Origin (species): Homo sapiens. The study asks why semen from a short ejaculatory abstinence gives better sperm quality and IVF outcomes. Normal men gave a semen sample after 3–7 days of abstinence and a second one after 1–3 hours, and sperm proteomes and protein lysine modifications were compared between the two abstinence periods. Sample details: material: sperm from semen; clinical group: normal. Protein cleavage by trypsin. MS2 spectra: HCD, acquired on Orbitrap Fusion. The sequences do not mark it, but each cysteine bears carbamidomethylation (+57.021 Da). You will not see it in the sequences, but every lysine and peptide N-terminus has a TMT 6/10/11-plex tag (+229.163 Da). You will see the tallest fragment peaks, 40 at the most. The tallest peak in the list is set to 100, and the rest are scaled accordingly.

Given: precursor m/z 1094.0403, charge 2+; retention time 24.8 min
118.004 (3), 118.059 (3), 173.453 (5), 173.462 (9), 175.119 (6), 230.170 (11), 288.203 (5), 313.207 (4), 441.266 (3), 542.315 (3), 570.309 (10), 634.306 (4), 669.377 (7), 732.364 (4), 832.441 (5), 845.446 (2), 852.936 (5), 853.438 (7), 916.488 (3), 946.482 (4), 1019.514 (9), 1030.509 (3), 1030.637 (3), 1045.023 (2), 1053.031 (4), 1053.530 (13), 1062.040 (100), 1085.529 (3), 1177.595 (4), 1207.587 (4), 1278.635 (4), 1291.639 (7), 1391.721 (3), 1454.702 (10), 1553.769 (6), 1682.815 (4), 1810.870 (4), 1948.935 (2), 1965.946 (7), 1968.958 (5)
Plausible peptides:
#1 M[Oxidation]QEVYNFNAINNSEIR - 99%
Molecular formula: C91[13C]4H148N25[15N]O31S | Intensity explained: 71% | Bonds covered: 11 of 15 | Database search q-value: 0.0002 | Protein: Leukotriene A-4 hydrolase (LTA4H, P09960) | Species: Homo sapiens | Measured neutral mass: 2186.066 Da | Residues the ladder does not order: F7-N8, N11-E14
Peak identities:
1062.040,parent-CH4SO^2
230.170,tag ion
1454.702,y(12)
570.309,b(3)-CH4SO
669.377,b(4)-CH4SO
1291.639,y(11)
1553.769,y(13)
175.119,y(1)
288.203,y(2)
832.441,b(5)-CH4SO
1278.635,b(9)-CH4SO
1682.815,y(14)
946.482,b(6)-CH4SO
1177.595,y(10)
1810.870,y(15)
1207.587,b(8)-CH4SO
732.364,y(6)
634.306,b(3)
1085.529,parent-NH3^2
1391.721,b(10)-CH4SO
916.488,y(8)
441.266,b(2)-CH4SO
845.446,y(7)